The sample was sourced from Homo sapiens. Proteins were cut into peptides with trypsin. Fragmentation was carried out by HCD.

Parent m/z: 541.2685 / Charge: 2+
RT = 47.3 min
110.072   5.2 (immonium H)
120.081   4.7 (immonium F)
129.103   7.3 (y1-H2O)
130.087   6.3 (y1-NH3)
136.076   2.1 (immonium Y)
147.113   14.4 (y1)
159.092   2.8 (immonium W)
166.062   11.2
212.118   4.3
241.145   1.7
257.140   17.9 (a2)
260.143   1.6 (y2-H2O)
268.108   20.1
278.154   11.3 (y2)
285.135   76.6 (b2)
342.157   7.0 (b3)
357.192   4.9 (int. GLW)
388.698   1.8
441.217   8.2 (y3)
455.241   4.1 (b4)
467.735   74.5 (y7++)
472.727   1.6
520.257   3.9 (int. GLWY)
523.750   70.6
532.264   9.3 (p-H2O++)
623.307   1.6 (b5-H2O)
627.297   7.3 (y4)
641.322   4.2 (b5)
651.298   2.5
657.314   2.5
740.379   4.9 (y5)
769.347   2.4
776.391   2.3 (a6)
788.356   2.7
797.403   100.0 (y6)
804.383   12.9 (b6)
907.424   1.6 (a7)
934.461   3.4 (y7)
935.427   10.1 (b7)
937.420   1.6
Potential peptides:
#1 FHGLWYMK (confidence 99%)
Precursor error: +0.9 ppm; Bonds covered: 7 of 7; Protein: Toll-like receptor 2 (TLR2, O60603); Residues: 612-619; Species: Homo sapiens; Residues whose order the peaks leave open: none